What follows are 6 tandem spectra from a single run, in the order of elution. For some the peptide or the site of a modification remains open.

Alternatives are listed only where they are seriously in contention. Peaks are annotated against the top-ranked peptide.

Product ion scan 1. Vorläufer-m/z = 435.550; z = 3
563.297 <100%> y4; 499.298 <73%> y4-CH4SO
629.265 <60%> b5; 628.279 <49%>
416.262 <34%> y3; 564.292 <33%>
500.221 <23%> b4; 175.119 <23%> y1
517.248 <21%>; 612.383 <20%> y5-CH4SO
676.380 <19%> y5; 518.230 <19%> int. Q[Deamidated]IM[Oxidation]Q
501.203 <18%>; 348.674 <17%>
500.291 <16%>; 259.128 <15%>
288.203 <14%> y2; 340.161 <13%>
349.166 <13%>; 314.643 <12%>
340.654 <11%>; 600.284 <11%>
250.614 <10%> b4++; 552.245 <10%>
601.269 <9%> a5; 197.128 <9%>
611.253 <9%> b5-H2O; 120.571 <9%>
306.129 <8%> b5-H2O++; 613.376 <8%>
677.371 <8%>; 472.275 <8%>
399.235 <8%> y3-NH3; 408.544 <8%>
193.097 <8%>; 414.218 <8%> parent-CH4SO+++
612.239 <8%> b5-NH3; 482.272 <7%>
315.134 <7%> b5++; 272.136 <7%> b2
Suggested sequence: DRNNQ[Deamidated]IM[Oxidation]QLR
How sure: low
Competing matches: DRN[Deamidated]NQIM[Oxidation]QLR (very low); DRNN[Deamidated]QIM[Oxidation]QLR (very low)
Too few site-determining ions to place the modification firmly.
Taxon: Caenorhabditis elegans

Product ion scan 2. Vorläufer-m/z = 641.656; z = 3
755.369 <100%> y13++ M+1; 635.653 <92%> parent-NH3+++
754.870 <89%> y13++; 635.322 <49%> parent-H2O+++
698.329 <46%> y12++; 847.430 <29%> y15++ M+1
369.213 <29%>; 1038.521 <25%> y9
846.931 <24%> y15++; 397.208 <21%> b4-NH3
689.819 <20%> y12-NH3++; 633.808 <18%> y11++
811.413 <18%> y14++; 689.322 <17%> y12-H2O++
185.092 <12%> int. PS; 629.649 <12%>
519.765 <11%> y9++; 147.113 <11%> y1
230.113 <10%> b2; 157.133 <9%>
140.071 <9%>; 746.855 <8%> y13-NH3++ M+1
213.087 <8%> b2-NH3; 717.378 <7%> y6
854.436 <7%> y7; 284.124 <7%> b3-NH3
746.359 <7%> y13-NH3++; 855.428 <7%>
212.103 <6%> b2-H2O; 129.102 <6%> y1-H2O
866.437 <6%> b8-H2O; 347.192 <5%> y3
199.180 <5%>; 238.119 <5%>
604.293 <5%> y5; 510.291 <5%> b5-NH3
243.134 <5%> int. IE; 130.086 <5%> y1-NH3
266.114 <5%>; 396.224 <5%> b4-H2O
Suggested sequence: QTAIIENNPSHLEQAEK with an M+1 precursor
How sure: fairly high
Chemical formula: C81H132N24O30
Taxon: Caenorhabditis elegans

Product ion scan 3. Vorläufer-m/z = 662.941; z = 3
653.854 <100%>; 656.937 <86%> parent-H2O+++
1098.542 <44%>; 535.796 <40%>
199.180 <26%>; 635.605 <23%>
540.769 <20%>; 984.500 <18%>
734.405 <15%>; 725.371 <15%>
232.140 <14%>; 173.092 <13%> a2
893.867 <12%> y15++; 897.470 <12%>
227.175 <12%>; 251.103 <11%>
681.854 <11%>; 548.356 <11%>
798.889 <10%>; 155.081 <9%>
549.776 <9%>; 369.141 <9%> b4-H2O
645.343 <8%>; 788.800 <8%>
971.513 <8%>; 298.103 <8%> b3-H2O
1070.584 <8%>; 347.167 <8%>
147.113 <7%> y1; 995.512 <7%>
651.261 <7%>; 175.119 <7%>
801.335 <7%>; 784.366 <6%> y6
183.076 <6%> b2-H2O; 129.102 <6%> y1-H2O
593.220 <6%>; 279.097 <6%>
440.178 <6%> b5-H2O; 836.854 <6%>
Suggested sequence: EADAAYQTTVDNYNM[Oxidation]VK, carrying a calcium ion in place of two protons (+37.947 Da) at an undetermined site
How sure: low

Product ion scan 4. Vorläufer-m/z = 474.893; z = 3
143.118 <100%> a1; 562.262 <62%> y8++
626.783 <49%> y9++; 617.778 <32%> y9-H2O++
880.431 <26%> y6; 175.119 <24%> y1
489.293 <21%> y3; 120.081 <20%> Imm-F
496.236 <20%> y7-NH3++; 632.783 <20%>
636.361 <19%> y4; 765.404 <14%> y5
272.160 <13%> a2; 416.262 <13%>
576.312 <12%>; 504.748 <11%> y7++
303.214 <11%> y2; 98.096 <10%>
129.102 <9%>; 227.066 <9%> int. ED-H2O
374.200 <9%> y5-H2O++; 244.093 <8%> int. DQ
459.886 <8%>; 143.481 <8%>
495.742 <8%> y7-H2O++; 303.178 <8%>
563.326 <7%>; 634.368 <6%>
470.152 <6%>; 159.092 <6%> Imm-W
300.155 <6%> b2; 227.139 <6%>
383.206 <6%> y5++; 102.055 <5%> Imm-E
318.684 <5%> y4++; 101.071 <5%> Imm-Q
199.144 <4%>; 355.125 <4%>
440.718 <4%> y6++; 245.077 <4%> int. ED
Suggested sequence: [Carbamidomethyl]-IEDQDEFWKR
How sure: medium

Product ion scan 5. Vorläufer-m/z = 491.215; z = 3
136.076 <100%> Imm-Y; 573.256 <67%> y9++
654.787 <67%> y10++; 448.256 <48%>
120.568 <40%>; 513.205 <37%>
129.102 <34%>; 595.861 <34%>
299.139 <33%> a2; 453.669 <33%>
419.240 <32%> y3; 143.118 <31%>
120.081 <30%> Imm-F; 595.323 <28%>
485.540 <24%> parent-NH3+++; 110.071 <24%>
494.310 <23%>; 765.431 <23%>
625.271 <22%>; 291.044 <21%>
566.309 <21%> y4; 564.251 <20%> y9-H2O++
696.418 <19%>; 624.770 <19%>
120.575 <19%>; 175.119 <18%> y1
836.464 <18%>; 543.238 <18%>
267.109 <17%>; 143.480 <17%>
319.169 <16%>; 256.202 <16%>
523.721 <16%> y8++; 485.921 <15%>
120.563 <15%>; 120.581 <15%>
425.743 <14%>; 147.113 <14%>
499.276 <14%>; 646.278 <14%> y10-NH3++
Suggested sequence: YYVAQENFPFR with a calcium ion in place of two protons (+37.947 Da); the site is not settled
How sure: fairly high
Taxon: Caenorhabditis elegans

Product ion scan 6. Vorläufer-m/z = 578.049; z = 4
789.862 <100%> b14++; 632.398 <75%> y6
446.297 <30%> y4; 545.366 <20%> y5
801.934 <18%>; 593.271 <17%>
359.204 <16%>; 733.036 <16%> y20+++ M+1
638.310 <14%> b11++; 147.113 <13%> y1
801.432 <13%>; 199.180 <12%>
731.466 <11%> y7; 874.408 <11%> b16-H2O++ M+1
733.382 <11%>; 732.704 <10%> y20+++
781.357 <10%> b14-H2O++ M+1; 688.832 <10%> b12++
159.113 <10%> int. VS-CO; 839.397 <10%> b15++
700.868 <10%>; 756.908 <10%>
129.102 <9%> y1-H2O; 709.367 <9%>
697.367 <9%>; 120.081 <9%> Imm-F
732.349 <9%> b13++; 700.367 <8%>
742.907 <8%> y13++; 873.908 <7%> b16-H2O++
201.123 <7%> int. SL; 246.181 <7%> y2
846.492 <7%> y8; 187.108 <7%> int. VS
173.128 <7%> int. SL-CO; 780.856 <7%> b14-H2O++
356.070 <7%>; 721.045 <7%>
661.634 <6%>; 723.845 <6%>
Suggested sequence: IAD[Dehydrated]KNADDRFFTSDVSVSLVK
How sure: very low
Competing matches: IADKNAD[Dehydrated]DRFFTSDVSVSLVK (very low); IADKNADD[Dehydrated]RFFTSDVSVSLVK (very low)
Too few site-determining ions to place the modification firmly.
Taxon: Caenorhabditis elegans

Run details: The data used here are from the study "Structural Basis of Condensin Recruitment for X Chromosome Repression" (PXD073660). Organism of origin: Caenorhabditis elegans. Conditions of this sample: treatment: BS3 cross-linking; dose: 0.5 mM BS3; extract: in-gel trypsin digest of cross-linked bands. Peptides were produced with trypsin as the protease. Spectrometer: Orbitrap Ascend.